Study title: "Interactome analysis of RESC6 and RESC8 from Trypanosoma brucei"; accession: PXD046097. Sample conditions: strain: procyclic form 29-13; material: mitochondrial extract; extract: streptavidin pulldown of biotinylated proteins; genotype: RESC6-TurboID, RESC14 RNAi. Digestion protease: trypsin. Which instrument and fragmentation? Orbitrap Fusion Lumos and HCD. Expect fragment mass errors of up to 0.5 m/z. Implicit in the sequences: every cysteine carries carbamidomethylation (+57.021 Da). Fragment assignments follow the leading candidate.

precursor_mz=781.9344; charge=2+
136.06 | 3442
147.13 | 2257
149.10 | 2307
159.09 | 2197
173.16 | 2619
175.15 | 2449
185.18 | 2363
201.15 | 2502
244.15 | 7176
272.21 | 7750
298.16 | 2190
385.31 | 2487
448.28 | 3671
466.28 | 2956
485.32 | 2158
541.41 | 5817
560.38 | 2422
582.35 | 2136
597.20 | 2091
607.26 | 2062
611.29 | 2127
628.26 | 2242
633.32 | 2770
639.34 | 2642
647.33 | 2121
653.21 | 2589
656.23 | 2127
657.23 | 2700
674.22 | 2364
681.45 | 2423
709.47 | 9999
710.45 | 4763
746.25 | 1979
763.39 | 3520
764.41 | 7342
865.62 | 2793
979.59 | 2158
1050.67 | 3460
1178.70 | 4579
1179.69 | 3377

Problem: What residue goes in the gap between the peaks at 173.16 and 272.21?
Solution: The spacing comes out at 99.05. That corresponds to valine (V), residue mass 99.07.

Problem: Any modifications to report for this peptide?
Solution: Negative.

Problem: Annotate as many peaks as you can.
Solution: 147.13 -> y1 | 541.41 -> y5 | 709.47 -> y7 | 865.62 -> y9 | 979.59 -> y10 | 1050.67 -> y11 | 1178.70 -> y13 | 173.16 -> b2 | 272.21 -> b3 | 385.31 -> b4 | 681.45 -> b8-NH3 | 485.32 -> a6 | 244.15 -> y2 or a3 | 710.45 -> y7 13C | 1179.69 -> y13 13C

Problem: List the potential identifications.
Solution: DGVIGAANGVPAPTVPK
Confidence: 0.99

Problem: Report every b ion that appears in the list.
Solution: b2, b3 and b4.

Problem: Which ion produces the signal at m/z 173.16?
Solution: Ion b2 is the peak at m/z 173.16: the first 2 residues (DG), charge 1+.

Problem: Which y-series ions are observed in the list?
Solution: y1, y5, y7, y9, y10, y11 and y13.

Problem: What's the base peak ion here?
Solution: m/z 709.47 is assigned as y7, that is, the last 7 residues (PAPTVPK), charge 1+.